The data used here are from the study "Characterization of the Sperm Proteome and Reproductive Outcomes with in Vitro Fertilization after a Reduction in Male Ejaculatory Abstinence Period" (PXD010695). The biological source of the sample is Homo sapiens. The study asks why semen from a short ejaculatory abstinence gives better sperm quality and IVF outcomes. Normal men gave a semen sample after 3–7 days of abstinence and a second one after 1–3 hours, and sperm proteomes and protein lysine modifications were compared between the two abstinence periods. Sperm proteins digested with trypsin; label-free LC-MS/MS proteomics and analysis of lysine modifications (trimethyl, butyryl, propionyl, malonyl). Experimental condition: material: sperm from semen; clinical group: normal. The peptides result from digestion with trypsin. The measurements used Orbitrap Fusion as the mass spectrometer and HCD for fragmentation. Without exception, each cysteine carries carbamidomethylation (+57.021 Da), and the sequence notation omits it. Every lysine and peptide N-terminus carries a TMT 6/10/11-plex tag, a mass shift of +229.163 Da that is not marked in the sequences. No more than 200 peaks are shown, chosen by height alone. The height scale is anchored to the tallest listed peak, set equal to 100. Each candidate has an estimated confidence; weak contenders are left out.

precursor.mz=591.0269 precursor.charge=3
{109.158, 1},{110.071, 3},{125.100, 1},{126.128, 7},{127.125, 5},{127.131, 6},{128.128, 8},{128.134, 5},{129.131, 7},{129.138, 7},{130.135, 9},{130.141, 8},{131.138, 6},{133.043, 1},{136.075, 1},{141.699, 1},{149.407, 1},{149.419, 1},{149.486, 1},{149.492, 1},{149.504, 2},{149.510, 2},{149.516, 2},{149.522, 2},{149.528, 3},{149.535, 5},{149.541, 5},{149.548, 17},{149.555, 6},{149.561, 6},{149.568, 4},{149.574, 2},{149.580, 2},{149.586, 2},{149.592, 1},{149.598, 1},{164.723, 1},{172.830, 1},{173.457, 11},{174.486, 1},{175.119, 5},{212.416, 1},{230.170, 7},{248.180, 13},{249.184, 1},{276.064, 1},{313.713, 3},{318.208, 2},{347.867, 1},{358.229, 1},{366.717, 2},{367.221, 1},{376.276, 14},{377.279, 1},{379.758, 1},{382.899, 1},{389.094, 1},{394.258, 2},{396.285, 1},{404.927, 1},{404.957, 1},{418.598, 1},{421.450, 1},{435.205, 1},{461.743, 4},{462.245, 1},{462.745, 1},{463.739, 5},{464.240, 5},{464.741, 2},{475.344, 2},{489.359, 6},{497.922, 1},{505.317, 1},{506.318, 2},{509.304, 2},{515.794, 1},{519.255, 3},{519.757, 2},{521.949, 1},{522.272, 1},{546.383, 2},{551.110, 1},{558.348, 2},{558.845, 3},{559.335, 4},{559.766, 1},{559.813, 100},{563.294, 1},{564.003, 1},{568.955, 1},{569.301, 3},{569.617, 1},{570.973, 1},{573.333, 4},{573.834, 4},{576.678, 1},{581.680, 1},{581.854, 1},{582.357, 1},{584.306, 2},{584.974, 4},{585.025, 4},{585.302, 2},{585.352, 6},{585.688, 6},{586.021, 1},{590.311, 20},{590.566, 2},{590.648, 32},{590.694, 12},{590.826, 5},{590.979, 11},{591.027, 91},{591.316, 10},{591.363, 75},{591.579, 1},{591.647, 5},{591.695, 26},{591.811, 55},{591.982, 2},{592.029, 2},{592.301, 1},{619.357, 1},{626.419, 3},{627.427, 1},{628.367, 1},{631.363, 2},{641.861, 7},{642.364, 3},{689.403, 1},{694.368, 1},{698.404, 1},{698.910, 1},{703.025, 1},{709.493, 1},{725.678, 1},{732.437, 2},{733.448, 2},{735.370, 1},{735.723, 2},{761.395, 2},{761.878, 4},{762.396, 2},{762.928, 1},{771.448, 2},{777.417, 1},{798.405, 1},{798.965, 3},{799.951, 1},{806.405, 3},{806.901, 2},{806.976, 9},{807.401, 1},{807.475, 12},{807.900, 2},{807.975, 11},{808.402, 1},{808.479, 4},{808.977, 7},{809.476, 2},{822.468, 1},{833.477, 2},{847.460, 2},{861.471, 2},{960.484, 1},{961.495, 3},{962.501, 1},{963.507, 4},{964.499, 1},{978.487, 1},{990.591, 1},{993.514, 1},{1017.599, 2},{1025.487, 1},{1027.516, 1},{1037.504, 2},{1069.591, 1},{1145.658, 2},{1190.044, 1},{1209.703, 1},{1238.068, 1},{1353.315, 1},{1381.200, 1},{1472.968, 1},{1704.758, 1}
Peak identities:
ion	m/z
y1	376.276
y2	489.359
y3	626.419
y3^2	313.713
b3^2	394.258
b5	1017.599
b5^2	509.304
b6	1145.658
b6^2	573.333
b7^2	641.861
b8^2	698.404
b8-H2O^2	689.403
parent-H2O^3	585.025
parent-NH3^3	585.352
parent^3	591.027
immonium H	110.071
cleaved tag	230.170
reporter	126.128
reporter	127.125
reporter	127.131
reporter	128.128
reporter	128.134
reporter	129.131
reporter	129.138
reporter	130.135
reporter	130.141
reporter	131.138
y1 isotope	377.279
b6^2 isotope	573.834
parent-NH3^3 isotope	585.688
parent-NH3^3 2nd isotope	586.021
parent^3 isotope	591.363
parent^3 2nd isotope	591.695
parent^3 3rd isotope	592.029
y3 isotope	627.427
b7^2 isotope	642.364
b8^2 isotope	698.910
Hits:
1. KAETEQHIK, probability 0.90
PTMs: only the fixed ones | Calculated mass: 1770.0608 Da | Matched intensity: 38% | Bond coverage: 5 of 8 | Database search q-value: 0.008 | Species: Homo sapiens